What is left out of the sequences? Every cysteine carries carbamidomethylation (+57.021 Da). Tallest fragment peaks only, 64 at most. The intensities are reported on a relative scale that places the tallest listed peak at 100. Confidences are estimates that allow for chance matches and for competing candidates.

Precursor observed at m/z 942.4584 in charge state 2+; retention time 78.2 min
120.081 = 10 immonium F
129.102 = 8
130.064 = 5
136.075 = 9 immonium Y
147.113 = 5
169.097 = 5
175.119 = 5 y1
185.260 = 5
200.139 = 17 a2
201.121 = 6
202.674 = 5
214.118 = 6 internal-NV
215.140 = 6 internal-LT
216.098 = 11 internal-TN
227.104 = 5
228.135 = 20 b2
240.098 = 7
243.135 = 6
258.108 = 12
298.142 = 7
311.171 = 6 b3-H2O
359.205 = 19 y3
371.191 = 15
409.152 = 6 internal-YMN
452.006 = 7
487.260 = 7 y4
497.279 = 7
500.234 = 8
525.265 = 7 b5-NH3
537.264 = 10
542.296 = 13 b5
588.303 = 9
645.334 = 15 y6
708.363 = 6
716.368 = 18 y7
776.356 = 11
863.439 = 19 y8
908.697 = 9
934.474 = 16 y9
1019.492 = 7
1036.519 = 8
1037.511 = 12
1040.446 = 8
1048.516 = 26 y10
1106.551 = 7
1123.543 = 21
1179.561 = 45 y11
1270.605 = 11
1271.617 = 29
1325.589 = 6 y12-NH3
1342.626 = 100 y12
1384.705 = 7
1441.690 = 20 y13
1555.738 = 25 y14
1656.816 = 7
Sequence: NLTNVYMNAFAGTQPSR
Confidence: 0.99
Molecular formula: C81H126N24O26S
Monoisotopic mass: 1882.8996 Da
Matched intensity: 61%
Observed mass: 1882.902 Da

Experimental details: This one is from Toxoplasma gondii ME49. Conditions of this sample: strain: ME49; extract: in-gel tryptic digest. The digesting enzyme was trypsin. Data acquired on Orbitrap Eclipse.